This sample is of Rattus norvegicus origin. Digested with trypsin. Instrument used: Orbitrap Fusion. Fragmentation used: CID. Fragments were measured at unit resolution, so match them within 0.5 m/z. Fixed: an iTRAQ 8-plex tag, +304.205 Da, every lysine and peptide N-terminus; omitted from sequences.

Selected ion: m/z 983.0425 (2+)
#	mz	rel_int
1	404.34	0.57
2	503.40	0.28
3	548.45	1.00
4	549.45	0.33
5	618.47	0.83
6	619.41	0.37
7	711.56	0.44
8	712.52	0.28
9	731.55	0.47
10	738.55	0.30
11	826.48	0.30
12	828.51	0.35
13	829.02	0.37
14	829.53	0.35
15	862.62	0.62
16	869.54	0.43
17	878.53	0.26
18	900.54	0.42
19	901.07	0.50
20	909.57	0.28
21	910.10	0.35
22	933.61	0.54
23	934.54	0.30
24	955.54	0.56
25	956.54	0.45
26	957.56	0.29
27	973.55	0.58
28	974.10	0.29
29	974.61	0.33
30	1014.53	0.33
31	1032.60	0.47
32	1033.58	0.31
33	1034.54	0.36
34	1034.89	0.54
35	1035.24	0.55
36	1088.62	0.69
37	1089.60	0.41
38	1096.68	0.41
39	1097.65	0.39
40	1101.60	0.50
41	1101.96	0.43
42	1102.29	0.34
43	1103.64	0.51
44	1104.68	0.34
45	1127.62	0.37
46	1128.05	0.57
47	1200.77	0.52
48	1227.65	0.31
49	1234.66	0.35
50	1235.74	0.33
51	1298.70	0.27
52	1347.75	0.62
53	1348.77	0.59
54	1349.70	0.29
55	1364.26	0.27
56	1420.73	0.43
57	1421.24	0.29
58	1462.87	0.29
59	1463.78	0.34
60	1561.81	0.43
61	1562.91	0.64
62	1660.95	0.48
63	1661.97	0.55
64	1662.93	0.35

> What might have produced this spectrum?
VVDLMAYMASKE [99%]

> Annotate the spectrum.
- 404.34: b1
- 503.40: b2
- 618.47: b3
- 619.41: b3 isotope
- 731.55: b4
- 738.55: y4
- 862.62: b5
- 869.54: y5
- 909.57: b11²⁺
- 933.61: b6
- 934.54: b6 isotope
- 974.10: p-H2O²⁺
- 1032.60: y6
- 1033.58: y6 isotope
- 1096.68: b7
- 1103.64: y7
- 1104.68: y7 isotope
- 1227.65: b8
- 1234.66: y8
- 1235.74: y8 isotope
- 1298.70: b9
- 1347.75: y9
- 1348.77: y9 isotope
- 1462.87: y10
- 1561.81: y11